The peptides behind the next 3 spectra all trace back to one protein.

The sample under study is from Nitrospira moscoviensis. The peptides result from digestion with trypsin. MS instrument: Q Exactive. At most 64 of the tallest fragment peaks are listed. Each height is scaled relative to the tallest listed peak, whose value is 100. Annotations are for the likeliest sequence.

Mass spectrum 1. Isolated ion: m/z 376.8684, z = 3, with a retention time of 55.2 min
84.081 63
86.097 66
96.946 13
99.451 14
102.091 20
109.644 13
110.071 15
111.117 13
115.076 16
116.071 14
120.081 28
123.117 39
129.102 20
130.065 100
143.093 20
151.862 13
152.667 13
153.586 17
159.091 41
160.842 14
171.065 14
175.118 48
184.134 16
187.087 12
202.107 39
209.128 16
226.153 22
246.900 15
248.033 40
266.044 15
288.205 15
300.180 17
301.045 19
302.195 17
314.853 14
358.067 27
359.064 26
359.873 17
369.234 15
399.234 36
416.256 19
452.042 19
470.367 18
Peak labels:
- y1 +R, 175.12
- y2 +I, 288.21
- y3 +Q, 416.26
- b2 +KP, 226.15
- y3-NH3, 399.23
- b2-NH3, 209.13
- K-NH3 immonium, 84.08
- L/I immonium, 86.10
- W immonium, 159.09
What it could be:
- KPWWDQIR (0.95)

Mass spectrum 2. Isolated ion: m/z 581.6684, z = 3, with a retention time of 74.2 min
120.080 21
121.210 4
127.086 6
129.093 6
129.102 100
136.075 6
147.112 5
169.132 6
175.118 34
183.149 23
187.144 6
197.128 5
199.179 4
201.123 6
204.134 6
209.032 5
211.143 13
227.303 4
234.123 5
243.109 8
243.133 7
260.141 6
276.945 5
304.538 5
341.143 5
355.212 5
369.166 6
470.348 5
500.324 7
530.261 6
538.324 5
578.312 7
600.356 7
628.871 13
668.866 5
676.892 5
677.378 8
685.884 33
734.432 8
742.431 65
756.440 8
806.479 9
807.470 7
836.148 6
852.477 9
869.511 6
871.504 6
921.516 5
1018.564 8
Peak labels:
- y1 +R, 175.12
- y8(2+), 500.32
- y10(2+) +AE, 600.36
- y11(2+) +G, 628.87
- y12(2+) +N, 685.88
- y13(2+) +L, 742.43
- y14(2+) +K, 806.48
- b2 +MK, 260.14
- y6-NH3, 756.44
- y7-NH3, 869.51
- y12-H2O(2+), 676.89
- y12-NH3(2+), 677.38
- b3-H2O, 355.21
- internal-NGA, 243.11
What it could be:
- MKLNGAEILLESLRR (0.99)

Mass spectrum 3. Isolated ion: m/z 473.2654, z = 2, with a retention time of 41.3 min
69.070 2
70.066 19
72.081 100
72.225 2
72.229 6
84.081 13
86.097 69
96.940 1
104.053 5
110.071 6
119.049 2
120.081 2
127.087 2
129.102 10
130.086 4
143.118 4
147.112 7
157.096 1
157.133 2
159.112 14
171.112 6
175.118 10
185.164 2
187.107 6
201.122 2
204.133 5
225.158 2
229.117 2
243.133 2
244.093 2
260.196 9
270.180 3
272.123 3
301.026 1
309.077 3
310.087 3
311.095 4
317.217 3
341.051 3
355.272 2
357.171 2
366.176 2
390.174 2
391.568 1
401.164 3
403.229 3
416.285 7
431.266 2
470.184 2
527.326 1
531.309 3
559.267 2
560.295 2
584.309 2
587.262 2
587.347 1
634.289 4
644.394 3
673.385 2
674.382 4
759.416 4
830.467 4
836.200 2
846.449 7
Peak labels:
- y1 +K, 147.11
- y2 +L, 260.20
- y4 +GV, 416.29
- y5 +D, 531.31
- y6 +L, 644.39
- y7 +D, 759.42
- y8 +S, 846.45
- b2 +VS, 187.11
- b6, 587.26
- y1-H2O, 129.10
- y1-NH3, 130.09
- a2, 159.11
- a6, 559.27
- internal-GV, 157.10
- internal-DL-CO, 201.12
- internal-DL, 229.12
- internal-GVL, 270.18
- internal-DGV, 272.12
- internal-DLDG, 401.16
- V immonium, 72.08
- K-NH3 immonium, 84.08
- L/I immonium, 86.10
What it could be:
- VSDLDGVLK (0.99)

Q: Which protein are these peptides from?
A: Acetolactate synthase (ilvI, A0A0K2G8J7).

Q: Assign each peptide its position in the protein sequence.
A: MKLNGAEILLESLRR (1-15), KPWWDQIR (345-352), VSDLDGVLK (520-528).

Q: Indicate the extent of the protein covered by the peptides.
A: They cover 32 of 591 residues (5%).